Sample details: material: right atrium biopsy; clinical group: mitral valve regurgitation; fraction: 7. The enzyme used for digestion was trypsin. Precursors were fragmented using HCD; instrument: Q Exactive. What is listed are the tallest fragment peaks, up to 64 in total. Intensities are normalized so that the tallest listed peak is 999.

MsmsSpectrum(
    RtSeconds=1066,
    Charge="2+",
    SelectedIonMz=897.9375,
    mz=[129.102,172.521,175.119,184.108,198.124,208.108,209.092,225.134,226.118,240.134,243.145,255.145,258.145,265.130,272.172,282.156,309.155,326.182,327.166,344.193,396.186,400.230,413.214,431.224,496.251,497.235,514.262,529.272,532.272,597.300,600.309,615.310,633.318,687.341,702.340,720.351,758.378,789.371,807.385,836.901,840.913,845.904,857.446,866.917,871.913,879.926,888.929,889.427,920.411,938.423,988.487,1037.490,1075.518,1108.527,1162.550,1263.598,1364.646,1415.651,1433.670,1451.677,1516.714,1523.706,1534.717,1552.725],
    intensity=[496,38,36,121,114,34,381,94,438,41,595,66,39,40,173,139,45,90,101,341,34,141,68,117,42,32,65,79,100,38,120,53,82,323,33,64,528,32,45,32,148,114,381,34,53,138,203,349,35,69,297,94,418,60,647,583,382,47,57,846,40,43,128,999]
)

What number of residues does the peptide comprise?
Peptide length = 17 residues.

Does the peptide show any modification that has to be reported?
No, there is none to report.

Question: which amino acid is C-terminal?
Residue: arginine (R).

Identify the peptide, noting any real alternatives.
NKTSTTSSMVASAEQPR
Certainty: 0.99

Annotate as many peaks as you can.
mz,ion
1552.725,y(15)
1451.677,y(14)
1162.550,y(11)
243.145,b(2)
1263.598,y(12)
758.378,y(7)
226.118,b(2)-NH3
1075.518,y(10)
1364.646,y(13)
857.446,y(8)
889.427,parent-NH3 2+
344.193,b(3)
687.341,y(6)
988.487,y(9)
888.929,parent-H2O 2+
272.172,y(2)
840.913,y(16) 2+
400.230,y(3)
1534.717,y(15)-H2O
600.309,y(5)
431.224,b(4)
327.166,b(3)-NH3
532.272,b(5)
225.134,b(2)-H2O
1037.490,b(10)
326.182,b(3)-H2O
633.318,b(6)
529.272,y(4)
938.423,b(9)
413.214,b(4)-H2O
255.145,y(2)-NH3
514.262,b(5)-H2O
720.351,b(7)
1108.527,b(11)
1433.670,y(14)-H2O
615.310,b(6)-H2O
807.385,b(8)
1523.706,b(15)
240.134,internal VAS-H2O
258.145,internal VAS
175.119,y(1)
920.411,b(9)-H2O
702.340,b(7)-H2O
789.371,b(8)-H2O

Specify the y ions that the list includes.
y1, y2, y3, y4, y5, y6, y7, y8, y9, y10, y11, y12, y13, y14, y15 and y16.

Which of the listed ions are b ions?
b2, b3, b4, b5, b6, b7, b8, b9, b10, b11 and b15.

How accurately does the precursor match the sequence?
The calculated m/z equals 897.9362; accordingly, the error equals +1.5 ppm.